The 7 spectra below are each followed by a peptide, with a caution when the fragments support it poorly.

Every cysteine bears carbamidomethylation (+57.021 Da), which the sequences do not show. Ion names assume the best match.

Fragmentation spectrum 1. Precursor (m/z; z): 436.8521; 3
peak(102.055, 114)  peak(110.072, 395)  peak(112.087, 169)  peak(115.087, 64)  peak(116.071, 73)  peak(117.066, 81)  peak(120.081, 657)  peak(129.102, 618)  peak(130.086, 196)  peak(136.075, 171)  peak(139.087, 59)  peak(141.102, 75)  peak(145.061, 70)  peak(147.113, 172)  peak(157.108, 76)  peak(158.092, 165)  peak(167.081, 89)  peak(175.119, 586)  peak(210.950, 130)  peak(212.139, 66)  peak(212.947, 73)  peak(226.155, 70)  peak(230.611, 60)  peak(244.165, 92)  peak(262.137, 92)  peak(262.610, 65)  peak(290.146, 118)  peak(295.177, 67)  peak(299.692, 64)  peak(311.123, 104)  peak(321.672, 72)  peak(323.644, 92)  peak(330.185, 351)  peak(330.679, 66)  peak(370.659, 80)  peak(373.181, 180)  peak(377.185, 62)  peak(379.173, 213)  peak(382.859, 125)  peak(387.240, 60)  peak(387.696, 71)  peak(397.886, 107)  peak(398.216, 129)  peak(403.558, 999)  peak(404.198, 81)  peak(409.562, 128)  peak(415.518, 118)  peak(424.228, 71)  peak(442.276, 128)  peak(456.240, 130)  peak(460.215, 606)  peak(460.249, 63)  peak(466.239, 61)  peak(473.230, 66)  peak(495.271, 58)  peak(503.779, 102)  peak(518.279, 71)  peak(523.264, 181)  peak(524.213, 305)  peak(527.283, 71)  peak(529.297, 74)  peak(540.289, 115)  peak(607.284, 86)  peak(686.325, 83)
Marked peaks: 175.119 (y1 +R), 290.146 (y2 +D), 524.213 (y4 +SM(+15.99)), 262.610 (y4^2), 157.108 (y1-H2O), 158.092 (y1-NH3), 373.181 (y3-CH4SO), 460.215 (y4-CH4SO), 230.611 (y4-CH4SO^2), 607.284 (y5-CH4SO), 540.289 (b5-H3PO4), 311.123 (b5-NH3^2), 387.696 (b7-H3PO4^2), 404.198 (parent-H3PO4^3), 415.518 (parent-CH4SO^3), 102.055 (immonium E), 112.087 (immonium R-NH3), 120.081 (immonium F)
Hits: {"KRS(+79.97)EGFSM(+15.99)DR": 0.98}

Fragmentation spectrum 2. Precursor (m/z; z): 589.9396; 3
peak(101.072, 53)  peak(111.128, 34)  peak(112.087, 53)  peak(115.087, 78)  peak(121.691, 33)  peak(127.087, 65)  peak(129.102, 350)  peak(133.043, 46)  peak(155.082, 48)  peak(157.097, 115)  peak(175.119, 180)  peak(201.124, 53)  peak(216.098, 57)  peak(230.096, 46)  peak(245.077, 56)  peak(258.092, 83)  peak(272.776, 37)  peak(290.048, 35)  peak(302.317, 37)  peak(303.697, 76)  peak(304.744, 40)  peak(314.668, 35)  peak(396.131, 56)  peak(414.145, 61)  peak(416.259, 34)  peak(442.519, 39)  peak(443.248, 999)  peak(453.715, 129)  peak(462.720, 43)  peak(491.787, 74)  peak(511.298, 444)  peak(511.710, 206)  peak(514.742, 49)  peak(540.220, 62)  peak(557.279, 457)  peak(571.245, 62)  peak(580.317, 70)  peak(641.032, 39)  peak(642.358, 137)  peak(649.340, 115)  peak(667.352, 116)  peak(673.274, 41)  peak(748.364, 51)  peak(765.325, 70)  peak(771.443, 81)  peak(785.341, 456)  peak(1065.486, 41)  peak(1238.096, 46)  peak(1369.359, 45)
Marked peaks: none made
Hits: not identified

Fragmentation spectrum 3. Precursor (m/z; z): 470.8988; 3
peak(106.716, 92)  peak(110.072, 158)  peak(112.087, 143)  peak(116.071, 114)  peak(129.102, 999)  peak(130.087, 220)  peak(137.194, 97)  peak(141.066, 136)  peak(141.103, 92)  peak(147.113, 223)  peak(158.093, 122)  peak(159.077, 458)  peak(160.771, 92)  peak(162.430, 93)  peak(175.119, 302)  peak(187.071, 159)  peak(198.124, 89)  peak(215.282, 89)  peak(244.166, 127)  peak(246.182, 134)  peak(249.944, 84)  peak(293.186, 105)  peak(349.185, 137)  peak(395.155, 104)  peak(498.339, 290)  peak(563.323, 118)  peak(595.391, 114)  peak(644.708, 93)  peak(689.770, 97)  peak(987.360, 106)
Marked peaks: none made
Hits: unidentified

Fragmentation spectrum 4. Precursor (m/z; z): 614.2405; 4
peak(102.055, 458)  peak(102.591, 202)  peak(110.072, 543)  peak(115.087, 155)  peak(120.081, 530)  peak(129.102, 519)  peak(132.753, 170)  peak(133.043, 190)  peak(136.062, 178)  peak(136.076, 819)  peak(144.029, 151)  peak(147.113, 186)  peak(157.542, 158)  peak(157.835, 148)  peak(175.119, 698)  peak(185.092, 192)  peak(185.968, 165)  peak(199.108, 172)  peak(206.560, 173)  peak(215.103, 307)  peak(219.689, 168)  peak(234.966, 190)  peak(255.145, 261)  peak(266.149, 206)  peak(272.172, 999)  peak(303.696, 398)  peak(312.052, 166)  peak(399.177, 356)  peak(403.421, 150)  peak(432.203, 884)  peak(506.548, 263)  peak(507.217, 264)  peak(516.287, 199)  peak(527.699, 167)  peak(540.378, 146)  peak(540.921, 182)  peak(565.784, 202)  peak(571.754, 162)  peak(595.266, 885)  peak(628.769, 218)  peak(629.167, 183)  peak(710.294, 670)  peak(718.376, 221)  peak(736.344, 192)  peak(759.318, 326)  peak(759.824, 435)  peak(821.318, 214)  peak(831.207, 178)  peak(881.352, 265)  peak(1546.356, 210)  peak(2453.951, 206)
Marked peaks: none made
Hits: unknown

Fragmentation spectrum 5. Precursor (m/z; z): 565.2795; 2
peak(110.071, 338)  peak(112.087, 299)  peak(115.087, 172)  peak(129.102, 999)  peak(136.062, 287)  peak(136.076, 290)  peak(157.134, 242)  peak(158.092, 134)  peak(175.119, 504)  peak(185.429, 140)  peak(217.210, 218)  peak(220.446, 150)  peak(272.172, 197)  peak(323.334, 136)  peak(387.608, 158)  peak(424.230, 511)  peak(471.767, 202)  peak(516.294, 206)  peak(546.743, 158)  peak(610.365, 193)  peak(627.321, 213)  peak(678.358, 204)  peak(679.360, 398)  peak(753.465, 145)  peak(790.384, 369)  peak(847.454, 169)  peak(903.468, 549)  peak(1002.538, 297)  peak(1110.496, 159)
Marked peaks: none made
Hits: none found

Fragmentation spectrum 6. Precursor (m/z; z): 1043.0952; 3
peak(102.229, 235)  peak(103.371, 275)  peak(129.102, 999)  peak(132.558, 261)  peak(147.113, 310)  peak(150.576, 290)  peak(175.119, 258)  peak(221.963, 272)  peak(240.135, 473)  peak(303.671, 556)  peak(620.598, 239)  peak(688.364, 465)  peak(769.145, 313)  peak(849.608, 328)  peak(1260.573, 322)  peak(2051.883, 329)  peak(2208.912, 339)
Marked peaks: none made
Hits: none found

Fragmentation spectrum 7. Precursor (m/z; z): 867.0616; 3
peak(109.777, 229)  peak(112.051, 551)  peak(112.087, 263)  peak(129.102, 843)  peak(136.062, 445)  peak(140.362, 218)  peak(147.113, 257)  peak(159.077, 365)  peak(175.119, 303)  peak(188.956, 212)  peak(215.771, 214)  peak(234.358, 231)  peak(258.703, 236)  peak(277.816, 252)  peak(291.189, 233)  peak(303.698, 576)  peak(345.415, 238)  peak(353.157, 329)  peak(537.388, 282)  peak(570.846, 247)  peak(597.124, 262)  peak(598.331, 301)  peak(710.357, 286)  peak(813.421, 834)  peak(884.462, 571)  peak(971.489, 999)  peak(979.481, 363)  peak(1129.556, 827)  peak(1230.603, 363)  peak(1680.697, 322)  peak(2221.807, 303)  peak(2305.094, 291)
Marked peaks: none made
Hits: not identified

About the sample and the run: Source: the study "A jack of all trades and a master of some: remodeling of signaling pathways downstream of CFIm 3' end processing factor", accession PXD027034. The sample comes from Homo sapiens. Note that the instrument was Q Exactive HF.